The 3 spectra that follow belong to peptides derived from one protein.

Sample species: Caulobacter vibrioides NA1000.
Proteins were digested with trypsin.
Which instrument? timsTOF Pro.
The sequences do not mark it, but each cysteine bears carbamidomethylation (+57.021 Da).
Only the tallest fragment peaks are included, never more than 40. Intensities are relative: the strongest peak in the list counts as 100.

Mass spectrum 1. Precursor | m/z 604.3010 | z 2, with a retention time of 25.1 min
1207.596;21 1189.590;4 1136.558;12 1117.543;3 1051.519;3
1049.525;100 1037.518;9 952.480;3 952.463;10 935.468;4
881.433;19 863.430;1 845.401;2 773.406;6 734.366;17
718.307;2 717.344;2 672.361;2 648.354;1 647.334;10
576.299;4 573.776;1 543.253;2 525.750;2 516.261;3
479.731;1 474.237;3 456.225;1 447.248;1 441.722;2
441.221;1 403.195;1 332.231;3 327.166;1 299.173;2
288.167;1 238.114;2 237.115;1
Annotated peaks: 332.231 (y3 +KGK), 576.299 (y5 +ED), 647.334 (y6 +A), 734.366 (y7 +S), 881.433 (y8 +F), 441.221 (y8++), 952.480 (y9 +A), 1049.525 (y10 +P), 1136.558 (y11 +S), 327.166 (b4), 474.237 (b5 +F), 717.344 (y7-NH3), 863.430 (y8-H2O), 516.261 (y10-H2O++), 238.114 (b3-H2O), 456.225 (b5-H2O), 543.253 (b6-H2O), 299.173 (a4), 1207.596 (prec), 403.195 (internal SPAF)
Possible identities:
#1 ASPAFSAEDKGK - 99%

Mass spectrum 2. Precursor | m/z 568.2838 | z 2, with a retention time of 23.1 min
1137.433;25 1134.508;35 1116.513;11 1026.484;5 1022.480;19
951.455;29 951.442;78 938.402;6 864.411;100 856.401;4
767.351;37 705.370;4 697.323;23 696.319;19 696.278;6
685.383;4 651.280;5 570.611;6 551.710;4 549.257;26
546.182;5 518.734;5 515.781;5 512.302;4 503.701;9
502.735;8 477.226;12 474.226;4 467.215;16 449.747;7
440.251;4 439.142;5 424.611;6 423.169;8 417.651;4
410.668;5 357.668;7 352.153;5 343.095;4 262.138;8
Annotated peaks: 262.138 (y2 +DK), 549.257 (y5 +SAE), 696.319 (y6 +F), 767.351 (y7 +A), 864.411 (y8 +P), 951.442 (y9 +S), 1022.480 (y10 +A), 440.251 (b5), 467.215 (y9-H2O++), 502.735 (y10-H2O++)
Possible identities:
#1 IASPAFSAEDK - 99%

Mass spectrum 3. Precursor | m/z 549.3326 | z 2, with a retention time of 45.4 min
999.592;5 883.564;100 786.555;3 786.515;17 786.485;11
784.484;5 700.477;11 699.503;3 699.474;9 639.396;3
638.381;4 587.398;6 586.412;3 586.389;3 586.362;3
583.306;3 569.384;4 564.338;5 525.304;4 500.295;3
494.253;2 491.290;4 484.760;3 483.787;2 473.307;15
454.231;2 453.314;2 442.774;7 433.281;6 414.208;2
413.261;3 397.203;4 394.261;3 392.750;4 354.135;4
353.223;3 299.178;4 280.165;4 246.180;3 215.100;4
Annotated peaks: 246.180 (y2 +KV), 473.307 (y5 +GGL), 586.389 (y6 +L), 699.474 (y7 +L), 786.515 (y8 +S), 883.564 (y9 +P), 215.100 (b2 +VD), 433.281 (y9-H2O++), 491.290 (y10-NH3++), 494.253 (b5-H2O), 525.304 (internal PSLLGG)
Possible identities:
#1 VDPSLLGGLKV - 99%

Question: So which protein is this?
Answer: ATP synthase subunit delta (atpH, B8H5I3).

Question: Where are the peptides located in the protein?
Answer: IASPAFSAEDK (52-62), ASPAFSAEDKGK (53-64), VDPSLLGGLKV (149-159).

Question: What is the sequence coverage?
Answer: 24 of 184 residues covered (13%).